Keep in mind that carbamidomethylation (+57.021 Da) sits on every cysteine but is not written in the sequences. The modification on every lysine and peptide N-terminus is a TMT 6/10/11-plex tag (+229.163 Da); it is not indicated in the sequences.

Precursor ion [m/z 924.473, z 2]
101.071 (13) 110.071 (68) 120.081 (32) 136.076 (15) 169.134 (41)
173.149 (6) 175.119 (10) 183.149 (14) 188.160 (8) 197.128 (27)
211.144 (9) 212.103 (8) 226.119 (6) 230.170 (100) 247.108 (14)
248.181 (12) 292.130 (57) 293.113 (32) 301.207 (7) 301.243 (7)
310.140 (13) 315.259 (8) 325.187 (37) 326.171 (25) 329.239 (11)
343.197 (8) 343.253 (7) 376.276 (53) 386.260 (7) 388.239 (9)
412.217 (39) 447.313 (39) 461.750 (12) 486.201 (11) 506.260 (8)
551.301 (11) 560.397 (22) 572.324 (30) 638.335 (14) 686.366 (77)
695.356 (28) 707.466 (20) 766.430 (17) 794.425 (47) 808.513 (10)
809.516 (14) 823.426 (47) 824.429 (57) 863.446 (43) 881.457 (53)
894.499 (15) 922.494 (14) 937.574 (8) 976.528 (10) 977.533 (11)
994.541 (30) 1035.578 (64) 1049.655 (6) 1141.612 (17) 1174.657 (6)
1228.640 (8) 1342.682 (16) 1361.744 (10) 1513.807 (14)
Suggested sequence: ASYSGVSLFSNPVQY, probability 0.99
Formula: C82[13C]4H127N18[15N]O26
Theoretical neutral mass: 1846.9304 Da
Matched intensity: 42%
Cleavages seen: 12 of 14
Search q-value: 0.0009
Observed mass: 1846.931 Da
Specificity: one end was not made by the enzyme
Ions assigned:
ion	m/z
immonium Q	101.071
immonium F	120.081
immonium Y	136.076
whole tag	230.170
y2-H2O+	292.130
y2-NH3+	293.113
b1+	301.207
y2+	310.140
internal PVQ	325.187
b2+	388.239
y4+	506.260
b3+	551.301
b4+	638.335
b5+	695.356
a6+	766.430
b6+	794.425
b7-H2O+	863.446
b7+	881.457
b8-H2O+	976.528
b8-H2O+ M+1	977.533
b8+	994.541
b9+	1141.612
b10+	1228.640
b11+	1342.682

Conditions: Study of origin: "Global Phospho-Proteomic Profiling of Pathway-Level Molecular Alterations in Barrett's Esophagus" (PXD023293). Source organism: Homo sapiens. Sample conditions: material: esophageal biopsy; multiplexed: Barrett's esophagus, paired adjacent normal and non-Barrett's control biopsies. The peptides result from digestion with trypsin. Run on Q Exactive HF-X. The software merged each recognised isotope cluster into one peak at charge 1.